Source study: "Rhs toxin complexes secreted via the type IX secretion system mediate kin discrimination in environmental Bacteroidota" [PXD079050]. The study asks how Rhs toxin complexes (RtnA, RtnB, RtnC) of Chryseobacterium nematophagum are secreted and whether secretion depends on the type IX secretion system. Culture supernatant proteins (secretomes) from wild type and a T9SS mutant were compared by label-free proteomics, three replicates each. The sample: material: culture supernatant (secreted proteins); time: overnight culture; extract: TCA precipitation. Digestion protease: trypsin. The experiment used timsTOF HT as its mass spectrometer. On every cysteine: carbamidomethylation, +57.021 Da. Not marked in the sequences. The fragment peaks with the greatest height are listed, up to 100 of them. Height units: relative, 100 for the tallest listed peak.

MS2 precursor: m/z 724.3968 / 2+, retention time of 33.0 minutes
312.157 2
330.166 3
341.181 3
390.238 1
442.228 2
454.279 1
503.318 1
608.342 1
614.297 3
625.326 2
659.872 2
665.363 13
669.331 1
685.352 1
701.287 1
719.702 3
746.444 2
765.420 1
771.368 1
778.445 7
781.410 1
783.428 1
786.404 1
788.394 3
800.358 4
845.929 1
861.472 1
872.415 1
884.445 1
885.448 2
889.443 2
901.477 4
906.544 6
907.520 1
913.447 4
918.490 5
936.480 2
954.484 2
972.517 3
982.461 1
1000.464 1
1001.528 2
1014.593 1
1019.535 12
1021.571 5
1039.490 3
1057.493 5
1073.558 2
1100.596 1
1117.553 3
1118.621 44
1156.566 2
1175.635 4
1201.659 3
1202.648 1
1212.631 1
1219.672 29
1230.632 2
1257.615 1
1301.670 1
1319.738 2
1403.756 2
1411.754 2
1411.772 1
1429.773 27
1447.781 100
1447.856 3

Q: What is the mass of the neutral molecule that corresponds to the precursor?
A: With 1.00728 as the proton mass, (m/z − 1.00728) × 2 = 1446.779 Da.

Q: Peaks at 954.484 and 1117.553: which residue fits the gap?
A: Subtraction gives 163.069, which matches the residue mass of tyrosine (Y) (163.063).

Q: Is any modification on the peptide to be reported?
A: No, none to report.

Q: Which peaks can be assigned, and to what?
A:
b3-H2O: 312.157
b3: 330.166
int. PDK: 341.181
int. TPDK: 442.228
y5: 608.342
int. PDKIGN: 625.326
y12^2: 659.872
y6: 665.363
b7-H2O: 765.420
y7: 778.445
b7: 783.428
y8: 906.544
b9-H2O: 936.480
b9: 954.484
y9: 1021.571
y10-H2O: 1100.596
b10: 1117.553
y10: 1118.621
y11-H2O: 1201.659
y11-NH3: 1202.648
b11-H2O: 1212.631
y11: 1219.672
b11: 1230.632
b12: 1301.670
prec: 1447.781

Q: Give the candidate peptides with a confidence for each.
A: EVTPDKIGNYLAK [almost certain, 99%]

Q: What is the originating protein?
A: TlpA family protein disulfide reductase (D1631_10530, A0A3M7TGV7), residues 50 to 62 (other genes whose proteins hold it: 1).

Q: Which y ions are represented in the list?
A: y5, y6, y7, y8, y9, y10, y11 and y12.

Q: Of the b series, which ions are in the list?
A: b3, b7, b9, b10, b11 and b12.

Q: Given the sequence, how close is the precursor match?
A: The expected m/z is 724.3932, making the error +5.0 ppm.